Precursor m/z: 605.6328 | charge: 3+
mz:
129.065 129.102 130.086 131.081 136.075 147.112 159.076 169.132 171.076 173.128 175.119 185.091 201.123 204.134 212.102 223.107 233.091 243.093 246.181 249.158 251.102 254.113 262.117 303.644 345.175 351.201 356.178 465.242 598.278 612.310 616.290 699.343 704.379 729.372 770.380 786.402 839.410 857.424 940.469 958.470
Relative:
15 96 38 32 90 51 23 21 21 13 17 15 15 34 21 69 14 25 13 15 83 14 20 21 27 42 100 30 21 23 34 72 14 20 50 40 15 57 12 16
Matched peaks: y1 (147.112), y2 (204.134), y3 (351.201), y4 (465.242), y5 (612.310), y6 (699.343), y7 (770.380), b3 (345.175), b6 (616.290), b7 (729.372), b8 (786.402), b9 (857.424), b10 (958.470), y1-H2O (129.102), y1-NH3 (130.086), b6-H2O (598.278), b9-H2O (839.410), b10-H2O (940.469), int(GA) (129.065), int(SA-CO) (131.081), int(SA) (159.076), int(SL-CO) (173.128), int(PS) (185.091), int(SL) (201.123), int(FN) (262.117)
Ranking:
  KTDPSSLGATSASFNFGK, 99%
Elemental formula: C79H123N21O28 | Bonds covered: 13 of 17 | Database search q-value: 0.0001 | From protein: Nuclear pore complex protein Nup50 (NUP50, Q9UKX7) | Protein positions: 258-275 | Neutral mass: 1813.877 Da | Order not fixed by the main ion series: K1-D3, P4-S6

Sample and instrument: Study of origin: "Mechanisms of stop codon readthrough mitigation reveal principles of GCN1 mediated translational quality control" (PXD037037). The study covers Caenorhabditis elegans and Homo sapiens. The proteins underwent trypsin digestion. Data were collected with HCD fragmentation on Q Exactive HF.